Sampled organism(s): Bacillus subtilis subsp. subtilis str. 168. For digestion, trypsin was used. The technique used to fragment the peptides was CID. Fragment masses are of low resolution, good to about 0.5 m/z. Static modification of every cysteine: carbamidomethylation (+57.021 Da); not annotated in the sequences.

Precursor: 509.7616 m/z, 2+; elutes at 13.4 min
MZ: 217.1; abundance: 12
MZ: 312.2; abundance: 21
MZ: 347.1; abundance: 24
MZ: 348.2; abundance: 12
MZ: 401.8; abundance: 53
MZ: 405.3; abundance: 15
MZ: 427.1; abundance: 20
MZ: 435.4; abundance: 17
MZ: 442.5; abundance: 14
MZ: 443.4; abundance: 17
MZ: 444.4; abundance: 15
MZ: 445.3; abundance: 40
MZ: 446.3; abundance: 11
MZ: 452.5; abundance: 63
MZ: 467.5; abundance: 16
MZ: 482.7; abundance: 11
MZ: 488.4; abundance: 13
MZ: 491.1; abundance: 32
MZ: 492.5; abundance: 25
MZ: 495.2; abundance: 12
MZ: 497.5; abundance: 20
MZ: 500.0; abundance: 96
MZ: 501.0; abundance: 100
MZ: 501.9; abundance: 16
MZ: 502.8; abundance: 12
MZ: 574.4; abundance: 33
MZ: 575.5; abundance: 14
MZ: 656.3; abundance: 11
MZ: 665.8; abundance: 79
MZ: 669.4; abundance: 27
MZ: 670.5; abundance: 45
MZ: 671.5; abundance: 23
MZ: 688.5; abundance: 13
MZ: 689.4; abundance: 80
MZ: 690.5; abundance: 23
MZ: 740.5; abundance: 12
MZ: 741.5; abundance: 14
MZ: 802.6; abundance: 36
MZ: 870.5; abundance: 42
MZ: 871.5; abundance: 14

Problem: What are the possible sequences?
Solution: DTLDEARAK
Match confidence: 0.99

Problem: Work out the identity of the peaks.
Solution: 501.0 -> precursor-H2O^2+ | 689.4 -> y6 | 452.5 -> y8^2+ | 401.8 -> y7^2+ | 445.3 -> y4 or b4 | 802.6 -> y7 | 574.4 -> y5 | 690.5 -> y6 13C | 312.2 -> b3-H2O | 575.5 -> y5 13C | 217.1 -> b2

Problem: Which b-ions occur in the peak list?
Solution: b2.

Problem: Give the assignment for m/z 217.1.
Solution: At m/z 217.1 the ion is b2, which denotes the first 2 residues (DT), charge 1+.

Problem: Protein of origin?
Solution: Pyrimidine-nucleoside phosphorylase (pdp, P39142), residues 287 to 295.

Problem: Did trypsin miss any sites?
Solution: Missed cleavage count: 1; located after R7.